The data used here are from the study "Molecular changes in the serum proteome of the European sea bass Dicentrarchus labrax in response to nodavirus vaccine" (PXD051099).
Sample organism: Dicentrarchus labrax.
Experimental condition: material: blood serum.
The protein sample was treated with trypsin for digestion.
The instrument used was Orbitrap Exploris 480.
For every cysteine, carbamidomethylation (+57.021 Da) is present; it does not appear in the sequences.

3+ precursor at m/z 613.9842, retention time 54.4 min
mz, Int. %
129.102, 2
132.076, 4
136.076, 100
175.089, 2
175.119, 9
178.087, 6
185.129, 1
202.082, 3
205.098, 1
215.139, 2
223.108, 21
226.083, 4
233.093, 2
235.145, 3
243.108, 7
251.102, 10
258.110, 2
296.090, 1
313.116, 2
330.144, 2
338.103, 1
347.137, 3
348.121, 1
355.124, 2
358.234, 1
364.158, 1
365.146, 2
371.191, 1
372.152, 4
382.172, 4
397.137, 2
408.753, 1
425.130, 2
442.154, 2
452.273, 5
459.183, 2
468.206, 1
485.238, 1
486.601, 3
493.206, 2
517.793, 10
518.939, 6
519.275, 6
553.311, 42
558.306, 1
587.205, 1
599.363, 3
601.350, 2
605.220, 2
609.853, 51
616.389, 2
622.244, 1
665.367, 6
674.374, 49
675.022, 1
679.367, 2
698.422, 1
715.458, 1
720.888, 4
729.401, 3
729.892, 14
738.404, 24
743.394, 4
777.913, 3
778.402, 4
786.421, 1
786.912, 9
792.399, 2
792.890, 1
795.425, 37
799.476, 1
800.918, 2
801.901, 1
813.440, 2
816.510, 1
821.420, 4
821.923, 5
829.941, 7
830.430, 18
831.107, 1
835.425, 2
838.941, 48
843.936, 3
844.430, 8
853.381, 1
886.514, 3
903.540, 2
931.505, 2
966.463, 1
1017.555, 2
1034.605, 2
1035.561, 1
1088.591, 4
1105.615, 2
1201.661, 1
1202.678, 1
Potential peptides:
  YSNQEIAMSTVTALRR	near certain, 99%
PTMs: none
Formula: C77H130N24O26S
Matched intensity: 81%
Observed mass: 1838.931 Da
Peak labels:
y1 175.119
y5 616.389
y6 715.458
y6^2+ 358.234
y7 816.510
y7^2+ 408.753
y8 903.540
y8^2+ 452.273
y9^2+ 517.793
y10 1105.615
y10^2+ 553.311
y11^2+ 609.853
y12^2+ 674.374
y13^2+ 738.404
y14^2+ 795.425
y15^2+ 838.941
b2 251.102
b3 365.146
b4 493.206
b5 622.244
y5-NH3 599.363
y7-NH3 799.476
y8-NH3 886.514
y9-NH3 1017.555
y10-NH3 1088.591
y12-H2O^2+ 665.367
y13-H2O^2+ 729.401
y13-NH3^2+ 729.892
y14-H2O^2+ 786.421
y14-NH3^2+ 786.912
y15-H2O^2+ 829.941
y15-NH3^2+ 830.430
b2-H2O 233.093
b3-H2O 347.137
b3-NH3 348.121
b5-NH3 605.220
a2 223.108
int(IA) 185.129
int(SN) 202.082
int(NQ) 243.108
int(QE) 258.110
int(QEI) 371.191
int(NQE) 372.152
int(SNQE) 459.183
int(NQEI) 485.238
immonium Y 136.076